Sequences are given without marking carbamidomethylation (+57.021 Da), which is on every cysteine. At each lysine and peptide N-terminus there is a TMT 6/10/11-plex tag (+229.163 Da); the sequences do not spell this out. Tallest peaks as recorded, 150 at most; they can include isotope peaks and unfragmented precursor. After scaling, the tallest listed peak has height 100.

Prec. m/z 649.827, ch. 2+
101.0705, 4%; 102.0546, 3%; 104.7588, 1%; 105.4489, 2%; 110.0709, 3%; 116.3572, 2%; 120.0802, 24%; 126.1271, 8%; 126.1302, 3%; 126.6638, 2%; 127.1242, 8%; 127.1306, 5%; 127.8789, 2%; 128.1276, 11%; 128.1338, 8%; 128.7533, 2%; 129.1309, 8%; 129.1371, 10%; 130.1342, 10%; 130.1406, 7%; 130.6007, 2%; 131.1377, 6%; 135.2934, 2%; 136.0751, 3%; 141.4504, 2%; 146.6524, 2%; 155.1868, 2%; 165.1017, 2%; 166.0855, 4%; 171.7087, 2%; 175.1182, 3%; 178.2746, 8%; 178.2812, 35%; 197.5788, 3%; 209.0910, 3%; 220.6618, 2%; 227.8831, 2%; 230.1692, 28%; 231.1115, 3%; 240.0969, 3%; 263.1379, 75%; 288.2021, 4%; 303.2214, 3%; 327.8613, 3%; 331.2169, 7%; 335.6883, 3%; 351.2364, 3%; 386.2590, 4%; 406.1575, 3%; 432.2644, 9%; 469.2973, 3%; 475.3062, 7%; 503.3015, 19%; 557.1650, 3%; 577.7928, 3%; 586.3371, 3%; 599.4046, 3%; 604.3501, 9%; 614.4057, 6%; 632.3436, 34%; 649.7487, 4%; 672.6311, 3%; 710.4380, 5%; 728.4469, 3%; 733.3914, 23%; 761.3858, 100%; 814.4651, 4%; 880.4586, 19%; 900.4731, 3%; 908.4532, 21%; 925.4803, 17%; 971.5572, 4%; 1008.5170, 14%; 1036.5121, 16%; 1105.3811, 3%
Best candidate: TTAEEFQPF [firm]
Molecular formula: C57[13C]4H88N11[15N]O19
Calculated monoisotopic mass: 1297.6393 Da
Bonds covered: 8 of 8
Source protein: Prothrombin (F2, A0A8C0SEK6)
Residues: 314-322
Precursor neutral mass: 1297.639 Da
Specificity: one end was not made by the enzyme
Order taken from the database: none
Matched peaks:
761.3858 b5
263.1379 y2
632.3436 b4
230.1692 tag ion
120.0802 imm. F
733.3914 a5
908.4532 b6
880.4586 a6
503.3015 b3
1036.5121 b7
1008.5170 a7
128.1276 reporter
129.1371 reporter
130.1342 reporter
604.3501 a4
432.2644 b2
126.1271 reporter
127.1242 reporter
128.1338 reporter
129.1309 reporter
130.1406 reporter
475.3062 a3
331.2169 b1
131.1377 reporter
127.1306 reporter
101.0705 imm. Q
166.0855 y1
102.0546 imm. E
303.2214 a1
126.1302 reporter
406.1575 EEF internal

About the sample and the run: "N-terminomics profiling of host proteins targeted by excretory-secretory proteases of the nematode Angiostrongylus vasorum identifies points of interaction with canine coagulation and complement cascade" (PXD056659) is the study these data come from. The study's record names Canis lupus familiaris and Angiostrongylus vasorum. Proteolysis was carried out with trypsin. Acquisition details: instrument Orbitrap Fusion Lumos, fragmentation HCD.